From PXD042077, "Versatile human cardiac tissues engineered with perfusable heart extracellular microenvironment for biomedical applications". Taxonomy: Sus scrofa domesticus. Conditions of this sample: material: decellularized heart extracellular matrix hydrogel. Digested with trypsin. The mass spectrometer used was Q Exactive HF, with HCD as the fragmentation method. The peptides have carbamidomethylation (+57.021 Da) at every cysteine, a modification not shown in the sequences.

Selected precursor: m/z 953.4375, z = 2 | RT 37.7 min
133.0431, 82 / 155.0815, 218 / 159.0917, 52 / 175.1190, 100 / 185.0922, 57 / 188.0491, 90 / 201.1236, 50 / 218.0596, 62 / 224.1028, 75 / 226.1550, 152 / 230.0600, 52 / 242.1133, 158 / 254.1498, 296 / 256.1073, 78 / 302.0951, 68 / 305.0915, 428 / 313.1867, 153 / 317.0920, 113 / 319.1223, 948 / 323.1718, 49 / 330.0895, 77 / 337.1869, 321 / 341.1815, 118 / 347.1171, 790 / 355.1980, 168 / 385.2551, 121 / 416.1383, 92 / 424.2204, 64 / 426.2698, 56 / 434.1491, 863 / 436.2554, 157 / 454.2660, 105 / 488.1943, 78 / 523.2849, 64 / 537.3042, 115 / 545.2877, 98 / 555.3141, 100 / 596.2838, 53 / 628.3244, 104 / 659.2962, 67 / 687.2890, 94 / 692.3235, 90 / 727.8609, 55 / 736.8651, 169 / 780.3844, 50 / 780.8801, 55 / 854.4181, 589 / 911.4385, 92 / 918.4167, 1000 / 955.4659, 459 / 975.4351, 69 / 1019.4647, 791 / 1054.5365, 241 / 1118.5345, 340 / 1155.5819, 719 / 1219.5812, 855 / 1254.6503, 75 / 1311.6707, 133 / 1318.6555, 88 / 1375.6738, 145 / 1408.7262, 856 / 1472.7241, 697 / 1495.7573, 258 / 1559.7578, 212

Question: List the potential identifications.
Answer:
1) CWSPGVTVTPEM[+15.9949]CPIR | 99%

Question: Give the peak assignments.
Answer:
a1 133.0431
int. PG 155.0815
immonium W 159.0917
y1 175.1190
int. SP 185.0922
int. VT 201.1236
int. SPG-H2O 224.1028
int. SPG 242.1133
int. PGV 254.1498
a2 319.1223
int. SPGV 341.1815
b2 347.1171
int. PGVT 355.1980
y3 385.2551
b3-H2O 416.1383
b3 434.1491
int. PGVTV 454.2660
y4 545.2877
int. PGVTVT 555.3141
y5-CH4SO 628.3244
a6 659.2962
b6 687.2890
y5 692.3235
y13-H2O++ 727.8609
y13++ 736.8651
y14++ 780.3844
y14++ iso1 780.8801
y7-CH4SO 854.4181
y7 918.4167
y8-CH4SO 955.4659
y8 1019.4647
y9-CH4SO 1054.5365
y9 1118.5345
y10-CH4SO 1155.5819
y10 1219.5812
y11-CH4SO 1254.6503
y12-CH4SO 1311.6707
y11 1318.6555
y12 1375.6738
y13-CH4SO 1408.7262
y13 1472.7241
y14-CH4SO 1495.7573
y14 1559.7578